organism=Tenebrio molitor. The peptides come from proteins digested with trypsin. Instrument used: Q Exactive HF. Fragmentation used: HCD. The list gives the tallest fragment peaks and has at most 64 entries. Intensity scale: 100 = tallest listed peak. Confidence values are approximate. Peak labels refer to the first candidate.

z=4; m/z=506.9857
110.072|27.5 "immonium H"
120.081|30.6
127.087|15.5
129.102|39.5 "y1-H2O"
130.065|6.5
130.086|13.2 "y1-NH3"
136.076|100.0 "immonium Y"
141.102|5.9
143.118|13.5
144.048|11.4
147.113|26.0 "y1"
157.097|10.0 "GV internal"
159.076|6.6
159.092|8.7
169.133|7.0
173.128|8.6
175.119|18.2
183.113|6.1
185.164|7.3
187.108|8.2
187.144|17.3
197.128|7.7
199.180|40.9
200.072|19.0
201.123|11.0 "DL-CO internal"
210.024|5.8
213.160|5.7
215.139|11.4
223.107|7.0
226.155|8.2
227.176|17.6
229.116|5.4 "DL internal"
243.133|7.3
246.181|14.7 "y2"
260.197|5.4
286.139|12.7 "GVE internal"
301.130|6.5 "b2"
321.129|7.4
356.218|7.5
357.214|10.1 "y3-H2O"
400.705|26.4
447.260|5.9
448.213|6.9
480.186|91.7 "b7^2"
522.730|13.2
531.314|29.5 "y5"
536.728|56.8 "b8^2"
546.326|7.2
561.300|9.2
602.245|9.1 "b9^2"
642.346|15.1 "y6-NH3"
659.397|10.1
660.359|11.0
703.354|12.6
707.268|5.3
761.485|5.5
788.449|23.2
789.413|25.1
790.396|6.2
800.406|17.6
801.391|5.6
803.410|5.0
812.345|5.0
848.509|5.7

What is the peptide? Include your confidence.
HYYNEHDLMYQGVEVK
Est. probability: 99%
Other contenders: none

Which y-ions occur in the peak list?
y1, y2 and y5.

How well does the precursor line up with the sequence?
Since the calculated m/z is 506.9847, the error works out to +1.9 ppm.

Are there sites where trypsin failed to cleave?
Zero.

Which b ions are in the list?
b2, b7, b8 and b9.